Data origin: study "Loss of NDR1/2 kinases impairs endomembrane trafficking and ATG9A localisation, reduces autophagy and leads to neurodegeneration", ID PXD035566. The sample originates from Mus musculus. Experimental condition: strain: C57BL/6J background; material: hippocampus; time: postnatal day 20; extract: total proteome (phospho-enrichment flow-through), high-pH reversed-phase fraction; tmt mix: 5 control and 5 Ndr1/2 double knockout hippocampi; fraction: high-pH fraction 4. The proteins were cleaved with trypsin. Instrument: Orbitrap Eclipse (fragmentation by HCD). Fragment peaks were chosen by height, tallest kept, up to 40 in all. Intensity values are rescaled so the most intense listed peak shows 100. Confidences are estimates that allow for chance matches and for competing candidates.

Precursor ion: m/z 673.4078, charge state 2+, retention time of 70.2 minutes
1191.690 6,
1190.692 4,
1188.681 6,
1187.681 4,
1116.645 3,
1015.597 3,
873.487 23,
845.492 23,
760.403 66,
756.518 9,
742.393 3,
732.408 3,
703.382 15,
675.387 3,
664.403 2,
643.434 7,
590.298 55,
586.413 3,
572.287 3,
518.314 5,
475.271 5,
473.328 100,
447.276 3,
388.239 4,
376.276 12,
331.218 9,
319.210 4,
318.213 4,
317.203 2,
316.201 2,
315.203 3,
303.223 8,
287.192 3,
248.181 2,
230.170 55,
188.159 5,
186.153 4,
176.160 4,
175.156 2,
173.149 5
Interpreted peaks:
ion	m/z
y1 +K(+229.16)	376.276
y2 +P	473.328
y3 +I	586.413
y4 +G	643.434
y5 +L	756.518
y8 +GSD	1015.597
b1 +(+229.16)-T	331.218
b2 +G	388.239
b3 +S	475.271
b4 +D	590.298
b5 +L	703.382
b6 +G	760.403
b7 +I	873.487
b4-H2O	572.287
b6-H2O	742.393
a1	303.223
a3	447.276
a5	675.387
a6	732.408
a7	845.492
prec-H2O++	664.403
intact tag	230.170
Peptide: (+229.16)-TGSDLGIPK(+229.16) 99%
PTMs: a TMT 6/10/11-plex tag on the N-terminus and a TMT 6/10/11-plex tag on K9 | Elemental formula: C54[13C]8H106N12[15N]2O18 | Precursor mass error: -0.6 ppm | Matched intensity: 86% | Cleavages seen: 8 of 8 | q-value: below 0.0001 | Observed mass: 1344.801 Da